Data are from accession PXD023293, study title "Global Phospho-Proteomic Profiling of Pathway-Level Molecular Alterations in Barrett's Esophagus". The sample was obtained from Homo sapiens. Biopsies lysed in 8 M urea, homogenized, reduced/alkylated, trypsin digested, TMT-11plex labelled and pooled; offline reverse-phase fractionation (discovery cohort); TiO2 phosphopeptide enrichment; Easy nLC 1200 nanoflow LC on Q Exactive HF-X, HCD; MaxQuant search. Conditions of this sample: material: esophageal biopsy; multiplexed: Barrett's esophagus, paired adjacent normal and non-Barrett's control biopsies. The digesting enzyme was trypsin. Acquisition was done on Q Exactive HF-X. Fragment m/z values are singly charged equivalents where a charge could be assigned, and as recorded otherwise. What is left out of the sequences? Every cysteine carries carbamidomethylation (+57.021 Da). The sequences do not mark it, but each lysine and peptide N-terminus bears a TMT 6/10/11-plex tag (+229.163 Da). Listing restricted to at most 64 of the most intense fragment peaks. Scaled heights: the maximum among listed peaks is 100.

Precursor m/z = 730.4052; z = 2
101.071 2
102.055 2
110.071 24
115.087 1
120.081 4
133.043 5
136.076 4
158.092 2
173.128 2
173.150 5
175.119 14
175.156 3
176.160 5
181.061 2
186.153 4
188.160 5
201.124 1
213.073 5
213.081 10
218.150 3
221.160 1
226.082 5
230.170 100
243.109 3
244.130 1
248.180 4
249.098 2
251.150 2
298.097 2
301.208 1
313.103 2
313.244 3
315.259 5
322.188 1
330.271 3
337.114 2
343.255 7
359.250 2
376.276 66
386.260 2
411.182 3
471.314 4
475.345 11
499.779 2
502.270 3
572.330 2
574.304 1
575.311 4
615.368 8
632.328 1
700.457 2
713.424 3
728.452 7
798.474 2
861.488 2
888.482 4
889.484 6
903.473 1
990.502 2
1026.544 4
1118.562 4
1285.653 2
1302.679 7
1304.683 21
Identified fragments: 175.119 y1; 322.188 y2; 572.330 y4; 343.255 b1; 471.314 b2; 615.368 b4; 728.452 b5; 888.482 b6; 158.092 y1-NH3; 315.259 a1; 700.457 a5; 101.071 Q immonium; 110.071 H immonium; 120.081 F immonium; 133.043 C(cam) immonium; 230.170 whole tag
Top hit: LQSGICHLFR (0.99)
Modifications: only the fixed ones
Formula: C62[13C]4H107N18[15N]O16S
Mass error: -0.7 ppm
Explained intensity: 46%
Bonds covered: 7 of 9
Protein: Aspartate--tRNA ligase, cytoplasmic (DARS1, P14868)
Position in protein: 198-207
Order not shown by the fragments: S3-G4, H7-L8